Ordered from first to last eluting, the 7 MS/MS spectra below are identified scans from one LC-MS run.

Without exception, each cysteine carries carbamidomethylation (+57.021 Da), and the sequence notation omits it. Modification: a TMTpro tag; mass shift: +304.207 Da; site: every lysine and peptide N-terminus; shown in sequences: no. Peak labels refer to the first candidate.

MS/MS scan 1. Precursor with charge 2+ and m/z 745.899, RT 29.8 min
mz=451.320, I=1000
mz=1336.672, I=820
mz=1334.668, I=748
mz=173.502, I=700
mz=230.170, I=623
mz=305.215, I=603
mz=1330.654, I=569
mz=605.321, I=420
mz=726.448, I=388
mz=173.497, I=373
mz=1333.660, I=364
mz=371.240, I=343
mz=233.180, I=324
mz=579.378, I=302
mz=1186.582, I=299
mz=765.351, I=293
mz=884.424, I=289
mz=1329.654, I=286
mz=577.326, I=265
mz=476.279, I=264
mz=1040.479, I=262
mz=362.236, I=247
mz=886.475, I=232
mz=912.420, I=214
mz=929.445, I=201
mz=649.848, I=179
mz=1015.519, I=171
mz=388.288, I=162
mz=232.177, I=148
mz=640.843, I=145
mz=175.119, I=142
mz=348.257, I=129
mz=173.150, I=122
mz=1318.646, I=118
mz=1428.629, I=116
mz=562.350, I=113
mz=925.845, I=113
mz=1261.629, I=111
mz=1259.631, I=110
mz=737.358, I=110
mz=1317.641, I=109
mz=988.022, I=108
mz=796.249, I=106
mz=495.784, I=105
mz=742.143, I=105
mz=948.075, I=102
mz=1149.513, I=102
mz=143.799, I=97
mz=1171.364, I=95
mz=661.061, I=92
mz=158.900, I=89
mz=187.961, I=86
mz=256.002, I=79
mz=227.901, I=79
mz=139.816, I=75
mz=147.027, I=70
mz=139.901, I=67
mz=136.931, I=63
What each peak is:
whole tag 305.215
b1+ 362.236
y1+ 451.320
b2+ 476.279
y2-NH3+ 562.350
a3+ 577.326
y2+ 579.378
b3+ 605.321
y3+ 726.448
a4+ 737.358
b4+ 765.351
a5+ 884.424
y4+ 886.475
b5+ 912.420
y5+ 1015.519
b6+ 1040.479
Leading candidate: GNECFQK
Confidence: confident, 99%

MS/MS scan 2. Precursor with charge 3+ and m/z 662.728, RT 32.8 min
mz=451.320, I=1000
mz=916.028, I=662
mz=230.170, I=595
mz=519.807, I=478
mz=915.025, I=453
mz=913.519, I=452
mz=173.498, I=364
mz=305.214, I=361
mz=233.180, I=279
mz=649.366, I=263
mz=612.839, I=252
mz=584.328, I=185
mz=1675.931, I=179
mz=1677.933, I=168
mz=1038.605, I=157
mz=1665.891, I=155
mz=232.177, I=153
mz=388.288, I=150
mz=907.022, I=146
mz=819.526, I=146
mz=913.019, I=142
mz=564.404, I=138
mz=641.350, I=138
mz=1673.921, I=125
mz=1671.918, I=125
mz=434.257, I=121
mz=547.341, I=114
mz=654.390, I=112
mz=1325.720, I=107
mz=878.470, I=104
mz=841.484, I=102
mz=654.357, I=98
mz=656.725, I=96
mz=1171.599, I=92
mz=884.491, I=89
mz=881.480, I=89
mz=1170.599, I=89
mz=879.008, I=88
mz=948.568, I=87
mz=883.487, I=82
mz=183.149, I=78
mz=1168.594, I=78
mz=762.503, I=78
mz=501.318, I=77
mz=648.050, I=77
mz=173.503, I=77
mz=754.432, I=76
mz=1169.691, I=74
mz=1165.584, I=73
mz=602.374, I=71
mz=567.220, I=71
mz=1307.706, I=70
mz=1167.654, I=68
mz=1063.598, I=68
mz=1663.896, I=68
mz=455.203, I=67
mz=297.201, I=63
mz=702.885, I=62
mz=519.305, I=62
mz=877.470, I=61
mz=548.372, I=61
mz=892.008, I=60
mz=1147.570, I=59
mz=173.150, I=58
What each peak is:
whole tag 305.214
y1+ 451.320
b4++ 519.807
y2+ 564.404
b5++ 584.328
b6++ 612.839
b7-H2O++ 654.357
precursor-H2O+++ 656.725
b8-H2O++ 702.885
y4+ 762.503
y5+ 819.526
y6+ 948.568
b4+ 1038.605
y7+ 1063.598
b5+ 1167.654
b7-H2O+ 1307.706
b7+ 1325.720
Leading candidate: GKEDEGTPIK
Confidence: confident, 99%

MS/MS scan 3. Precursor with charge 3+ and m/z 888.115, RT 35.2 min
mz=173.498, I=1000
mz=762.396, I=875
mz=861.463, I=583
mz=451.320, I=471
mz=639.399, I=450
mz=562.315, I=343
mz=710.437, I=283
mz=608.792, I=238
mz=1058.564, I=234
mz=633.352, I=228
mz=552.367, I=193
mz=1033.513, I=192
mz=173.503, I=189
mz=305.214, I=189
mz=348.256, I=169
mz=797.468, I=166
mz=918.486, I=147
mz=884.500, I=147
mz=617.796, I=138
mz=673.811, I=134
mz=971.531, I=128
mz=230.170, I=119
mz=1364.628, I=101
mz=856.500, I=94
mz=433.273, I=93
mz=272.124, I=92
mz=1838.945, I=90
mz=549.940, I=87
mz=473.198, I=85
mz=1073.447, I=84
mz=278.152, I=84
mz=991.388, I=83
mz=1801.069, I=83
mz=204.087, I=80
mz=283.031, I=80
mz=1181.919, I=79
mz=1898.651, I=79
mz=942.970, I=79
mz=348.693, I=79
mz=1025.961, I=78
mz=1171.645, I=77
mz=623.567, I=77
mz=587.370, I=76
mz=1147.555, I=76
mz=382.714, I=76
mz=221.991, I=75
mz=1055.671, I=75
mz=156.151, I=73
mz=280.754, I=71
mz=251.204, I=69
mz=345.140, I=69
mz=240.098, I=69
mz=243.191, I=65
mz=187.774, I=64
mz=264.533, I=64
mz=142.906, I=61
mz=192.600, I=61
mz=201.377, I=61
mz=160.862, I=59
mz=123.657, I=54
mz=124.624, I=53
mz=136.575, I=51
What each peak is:
internal-AEA 272.124
whole tag 305.214
internal-SEQ 345.140
b2+ 433.273
y1+ 451.320
y2+ 552.367
b3+ 562.315
b4+ 633.352
y3+ 639.399
y4+ 710.437
b5+ 762.396
y5+ 797.468
b6+ 861.463
y6+ 884.500
b7+ 918.486
y7+ 971.531
b8+ 1033.513
y8+ 1058.564
b9+ 1147.555
y9+ 1171.645
Leading candidate: GAEAEVGDNSEQLSSSSASTK
Confidence: confident, 99%

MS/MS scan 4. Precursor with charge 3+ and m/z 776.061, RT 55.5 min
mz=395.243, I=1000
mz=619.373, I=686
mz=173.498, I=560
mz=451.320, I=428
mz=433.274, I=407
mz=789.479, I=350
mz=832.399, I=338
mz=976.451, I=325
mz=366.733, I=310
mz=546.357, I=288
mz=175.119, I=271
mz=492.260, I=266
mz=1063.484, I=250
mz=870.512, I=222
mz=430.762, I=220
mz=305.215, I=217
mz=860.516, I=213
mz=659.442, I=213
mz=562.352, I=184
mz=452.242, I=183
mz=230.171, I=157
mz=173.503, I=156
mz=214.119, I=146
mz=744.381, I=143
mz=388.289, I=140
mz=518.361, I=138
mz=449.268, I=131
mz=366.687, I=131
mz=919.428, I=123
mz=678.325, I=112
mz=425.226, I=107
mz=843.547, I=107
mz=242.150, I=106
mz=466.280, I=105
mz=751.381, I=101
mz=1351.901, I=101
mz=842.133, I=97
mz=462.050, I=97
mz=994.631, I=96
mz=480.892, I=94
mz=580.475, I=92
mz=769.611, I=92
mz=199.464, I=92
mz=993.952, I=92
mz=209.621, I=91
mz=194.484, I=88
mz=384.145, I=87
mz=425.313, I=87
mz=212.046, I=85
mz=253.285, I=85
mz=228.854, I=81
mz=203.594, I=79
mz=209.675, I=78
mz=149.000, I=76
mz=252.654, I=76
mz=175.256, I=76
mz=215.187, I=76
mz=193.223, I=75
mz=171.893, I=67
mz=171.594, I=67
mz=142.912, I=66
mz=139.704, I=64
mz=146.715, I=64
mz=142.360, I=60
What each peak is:
y1+ 175.119
internal-LGA 242.150
whole tag 305.215
b2+ 449.268
y4+ 492.260
b3+ 562.352
b4+ 619.373
y6+ 678.325
b6+ 789.479
y8+ 832.399
b7+ 860.516
y9+ 919.428
y10+ 976.451
y11+ 1063.484
Leading candidate: SGLGLGAASGSTSGSGPADSVMR
Confidence: confident, 99%

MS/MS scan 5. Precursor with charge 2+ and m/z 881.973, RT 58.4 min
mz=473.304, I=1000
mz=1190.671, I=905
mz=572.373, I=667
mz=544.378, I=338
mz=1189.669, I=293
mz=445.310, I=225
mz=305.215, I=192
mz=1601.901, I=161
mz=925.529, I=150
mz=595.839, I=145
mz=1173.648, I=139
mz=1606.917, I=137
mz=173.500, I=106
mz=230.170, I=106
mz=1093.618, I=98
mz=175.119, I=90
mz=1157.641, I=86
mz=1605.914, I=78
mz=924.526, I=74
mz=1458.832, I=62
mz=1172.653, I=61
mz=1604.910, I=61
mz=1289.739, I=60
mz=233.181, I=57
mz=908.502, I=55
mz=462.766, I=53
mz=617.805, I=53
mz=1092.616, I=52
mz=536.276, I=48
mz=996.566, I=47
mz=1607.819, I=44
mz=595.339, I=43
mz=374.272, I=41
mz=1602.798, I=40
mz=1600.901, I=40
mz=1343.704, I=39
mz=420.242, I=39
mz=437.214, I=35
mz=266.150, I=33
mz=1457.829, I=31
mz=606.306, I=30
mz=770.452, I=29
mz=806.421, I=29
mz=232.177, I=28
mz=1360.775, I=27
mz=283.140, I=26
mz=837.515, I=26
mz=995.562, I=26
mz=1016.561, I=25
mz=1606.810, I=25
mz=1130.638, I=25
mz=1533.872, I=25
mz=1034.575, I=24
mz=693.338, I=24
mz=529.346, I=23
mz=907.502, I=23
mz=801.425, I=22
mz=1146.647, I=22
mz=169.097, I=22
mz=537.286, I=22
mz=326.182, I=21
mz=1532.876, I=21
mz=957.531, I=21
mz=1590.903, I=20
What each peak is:
y1+ 175.119
whole tag 305.215
b1+ 420.242
y4+ 529.346
b7++ 536.276
b3+ 606.306
b8++ 617.805
b4+ 693.338
b5+ 806.421
y7+ 957.531
y9+ 1157.641
y11+ 1343.704
Leading candidate: DADSIHQYLLQR
Confidence: fairly confident, 90%

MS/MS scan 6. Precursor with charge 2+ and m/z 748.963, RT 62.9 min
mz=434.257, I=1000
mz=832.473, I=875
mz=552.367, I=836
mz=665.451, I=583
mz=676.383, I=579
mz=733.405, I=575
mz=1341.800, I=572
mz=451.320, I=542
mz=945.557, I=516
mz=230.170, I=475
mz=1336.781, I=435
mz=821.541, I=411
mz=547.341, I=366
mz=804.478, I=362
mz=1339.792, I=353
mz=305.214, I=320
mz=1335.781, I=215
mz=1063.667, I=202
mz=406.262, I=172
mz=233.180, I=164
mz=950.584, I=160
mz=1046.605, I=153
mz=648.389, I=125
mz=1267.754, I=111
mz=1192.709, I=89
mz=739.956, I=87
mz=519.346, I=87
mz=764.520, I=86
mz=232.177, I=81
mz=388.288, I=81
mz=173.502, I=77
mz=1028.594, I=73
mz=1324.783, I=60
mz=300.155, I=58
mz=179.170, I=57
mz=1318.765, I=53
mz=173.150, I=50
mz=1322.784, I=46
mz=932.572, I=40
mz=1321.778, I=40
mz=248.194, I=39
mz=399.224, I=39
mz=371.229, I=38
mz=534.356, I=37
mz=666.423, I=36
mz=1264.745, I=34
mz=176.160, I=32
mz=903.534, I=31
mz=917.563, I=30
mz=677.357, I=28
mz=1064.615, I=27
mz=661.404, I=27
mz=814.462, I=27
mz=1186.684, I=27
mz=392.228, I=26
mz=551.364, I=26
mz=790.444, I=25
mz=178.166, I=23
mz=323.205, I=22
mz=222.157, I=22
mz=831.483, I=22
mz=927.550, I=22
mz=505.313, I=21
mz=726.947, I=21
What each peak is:
internal-LEG 300.155
whole tag 305.214
internal-GVIT 371.229
internal-LEGV 399.224
a1+ 406.262
b1+ 434.257
y1+ 451.320
a2+ 519.346
y2-H2O+ 534.356
b2+ 547.341
y2+ 552.367
a3+ 648.389
y3+ 665.451
b3+ 676.383
b4+ 733.405
precursor-H2O++ 739.956
y4+ 764.520
a5+ 804.478
b5-H2O+ 814.462
y5+ 821.541
b5+ 832.473
a6+ 917.563
b6-H2O+ 927.550
y6-H2O+ 932.572
b6+ 945.557
y6+ 950.584
b7-H2O+ 1028.594
b7+ 1046.605
y7+ 1063.667
Leading candidate: ELEGVITK
Confidence: confident, 99%

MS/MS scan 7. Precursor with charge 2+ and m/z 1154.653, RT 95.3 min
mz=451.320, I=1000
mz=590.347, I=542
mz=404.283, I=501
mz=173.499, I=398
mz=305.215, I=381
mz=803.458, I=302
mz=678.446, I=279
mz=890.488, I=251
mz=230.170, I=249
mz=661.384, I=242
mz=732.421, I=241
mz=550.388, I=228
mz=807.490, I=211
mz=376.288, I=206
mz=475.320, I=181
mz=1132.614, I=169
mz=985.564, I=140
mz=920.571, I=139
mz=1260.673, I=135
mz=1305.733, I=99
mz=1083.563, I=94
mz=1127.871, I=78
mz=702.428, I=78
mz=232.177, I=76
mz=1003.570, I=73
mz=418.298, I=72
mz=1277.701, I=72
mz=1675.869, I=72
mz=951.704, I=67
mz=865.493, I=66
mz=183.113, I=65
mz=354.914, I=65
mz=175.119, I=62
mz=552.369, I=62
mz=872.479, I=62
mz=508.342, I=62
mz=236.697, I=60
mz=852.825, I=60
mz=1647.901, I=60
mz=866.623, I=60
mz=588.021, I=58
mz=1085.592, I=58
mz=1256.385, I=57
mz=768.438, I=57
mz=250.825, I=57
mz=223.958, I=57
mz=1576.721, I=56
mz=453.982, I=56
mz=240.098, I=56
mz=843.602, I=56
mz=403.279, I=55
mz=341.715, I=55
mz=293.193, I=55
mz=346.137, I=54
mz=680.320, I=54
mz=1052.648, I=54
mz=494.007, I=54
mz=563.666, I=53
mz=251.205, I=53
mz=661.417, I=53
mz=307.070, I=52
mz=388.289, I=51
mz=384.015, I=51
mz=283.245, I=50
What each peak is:
whole tag 305.215
a1+ 376.288
b1+ 404.283
y1+ 451.320
b2+ 475.320
y2+ 550.388
b3+ 590.347
b4+ 661.384
y3-NH3+ 661.417
y3+ 678.446
b5+ 732.421
b6+ 803.458
y4+ 807.490
b7-H2O+ 872.479
b7+ 890.488
y5+ 920.571
b8-H2O+ 985.564
b8+ 1003.570
b9+ 1132.614
b10+ 1260.673
y8+ 1305.733
Leading candidate: VADAAASLEQQLEQVK
Confidence: confident, 99%

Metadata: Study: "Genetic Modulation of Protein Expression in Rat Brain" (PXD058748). The sample derives from Rattus norvegicus. The sample: material: whole brain. Protein cleavage by trypsin. Tandem mass spectra were obtained on Orbitrap Fusion by means of HCD fragmentation.